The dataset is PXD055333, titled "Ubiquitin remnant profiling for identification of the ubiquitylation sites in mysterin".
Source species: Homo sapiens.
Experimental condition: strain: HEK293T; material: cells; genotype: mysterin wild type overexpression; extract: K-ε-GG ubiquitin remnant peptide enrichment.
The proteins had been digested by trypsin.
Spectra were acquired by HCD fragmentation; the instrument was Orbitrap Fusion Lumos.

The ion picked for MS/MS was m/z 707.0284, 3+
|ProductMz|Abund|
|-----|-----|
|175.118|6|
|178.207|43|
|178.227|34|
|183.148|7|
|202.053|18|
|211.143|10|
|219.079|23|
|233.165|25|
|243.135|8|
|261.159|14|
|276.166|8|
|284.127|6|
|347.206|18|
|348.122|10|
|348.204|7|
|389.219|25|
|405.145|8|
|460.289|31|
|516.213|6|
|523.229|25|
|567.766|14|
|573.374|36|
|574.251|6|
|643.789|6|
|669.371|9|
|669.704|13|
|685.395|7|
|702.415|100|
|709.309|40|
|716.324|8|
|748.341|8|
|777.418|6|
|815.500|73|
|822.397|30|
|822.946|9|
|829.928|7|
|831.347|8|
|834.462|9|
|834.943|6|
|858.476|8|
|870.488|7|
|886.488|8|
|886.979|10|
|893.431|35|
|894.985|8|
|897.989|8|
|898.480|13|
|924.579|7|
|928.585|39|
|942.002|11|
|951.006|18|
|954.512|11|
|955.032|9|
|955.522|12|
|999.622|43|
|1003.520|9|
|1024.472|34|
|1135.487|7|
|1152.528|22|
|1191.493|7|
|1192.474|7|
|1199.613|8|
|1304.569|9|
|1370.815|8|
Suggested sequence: AM(ox)EGAGTDEK(gg)ALIEILATR [99%]
Modifications: oxidation on M2 and a diglycine remnant of ubiquitin on K10
Calculated mass: 2118.0627 Da
Matched intensity: 44%
Cleavages seen: 13 of 18
Source protein: Annexin A6 (ANXA6, P08133)
Annotation: y1 at 175.118; b2 at 219.079; internal-IE at 243.135; y2 at 276.166; y3 at 347.206; b3 at 348.122; b4 at 405.145; y4 at 460.289; y5 at 573.374; b12-H2O++ at 643.789; y6-NH3 at 685.395; y6 at 702.415; y7 at 815.500; y16++ at 886.488; y8 at 928.585; y17-H2O++ at 942.002; y17++ at 951.006; y9 at 999.622; b11 at 1191.493; b12 at 1304.569; y11 at 1370.815
Further peaks fit a co-eluting peptide: FLQMALWSC(cam)TR (2+, m/z 706.84): b2 at 261.159; b3 at 389.219; y4 at 523.229; y5 at 709.309; y6 at 822.397; y7 at 893.431; y8 at 1024.472; y9 at 1152.528